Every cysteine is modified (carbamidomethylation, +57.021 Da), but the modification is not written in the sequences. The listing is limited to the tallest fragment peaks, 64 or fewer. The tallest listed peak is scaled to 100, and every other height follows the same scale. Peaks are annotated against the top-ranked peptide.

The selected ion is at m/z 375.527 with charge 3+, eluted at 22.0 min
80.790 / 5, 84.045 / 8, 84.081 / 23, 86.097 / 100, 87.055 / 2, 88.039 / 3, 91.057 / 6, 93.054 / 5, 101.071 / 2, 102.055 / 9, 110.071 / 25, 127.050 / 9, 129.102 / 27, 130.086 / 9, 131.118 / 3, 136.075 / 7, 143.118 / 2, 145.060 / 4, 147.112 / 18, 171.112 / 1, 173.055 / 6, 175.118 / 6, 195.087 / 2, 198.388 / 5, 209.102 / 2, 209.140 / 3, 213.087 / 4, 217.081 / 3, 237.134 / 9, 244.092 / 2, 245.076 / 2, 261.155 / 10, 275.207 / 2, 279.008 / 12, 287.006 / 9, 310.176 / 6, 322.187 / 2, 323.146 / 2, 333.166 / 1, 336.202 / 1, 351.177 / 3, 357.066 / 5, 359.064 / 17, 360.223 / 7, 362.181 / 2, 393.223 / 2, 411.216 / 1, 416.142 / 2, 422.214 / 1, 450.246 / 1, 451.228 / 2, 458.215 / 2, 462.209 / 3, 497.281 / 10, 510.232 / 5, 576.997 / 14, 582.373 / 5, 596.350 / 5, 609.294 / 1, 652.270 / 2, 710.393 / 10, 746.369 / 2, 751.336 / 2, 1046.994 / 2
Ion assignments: [(147.112, "y1+ +K"), (261.155, "y2+ +N"), (360.223, "y3+ +V"), (497.281, "y4+ +H"), (596.350, "y5+ +V"), (710.393, "y6+ +N"), (171.112, "b2+ +LG"), (129.102, "y1-H2O+"), (130.086, "y1-NH3+"), (411.216, "y7-H2O++"), (143.118, "a2+"), (145.060, "GD-CO internal"), (173.055, "GD internal"), (209.140, "VH-CO internal"), (217.081, "DE-CO internal"), (237.134, "VH internal"), (244.092, "EN internal"), (245.076, "DE internal"), (336.202, "VHV internal"), (351.177, "NVH internal"), (416.142, "GDEN internal"), (450.246, "NVHV internal"), (84.045, "imm. E-H2O"), (84.081, "imm. K-NH3"), (86.097, "imm. L/I"), (87.055, "imm. N"), (88.039, "imm. D"), (102.055, "imm. E"), (110.071, "imm. H")]
Best match: LGDENVHVNK
Reliability: 99%
Share of listed intensity explained: 66%; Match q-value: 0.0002; Measured neutral mass: 1123.559 Da; Order not fixed by the main ion series: L1-G2, D3-E4

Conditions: Organism of origin: Schistosoma mansoni. Dissected worm fragments were sonicated, denatured with RapiGest, reduced, alkylated and trypsin-digested; 700 ng of peptides per run were separated over a 90 min gradient on a Q Exactive HF in positive mode with Top16 DDA. For digestion, trypsin was used. Spectra from Q Exactive HF.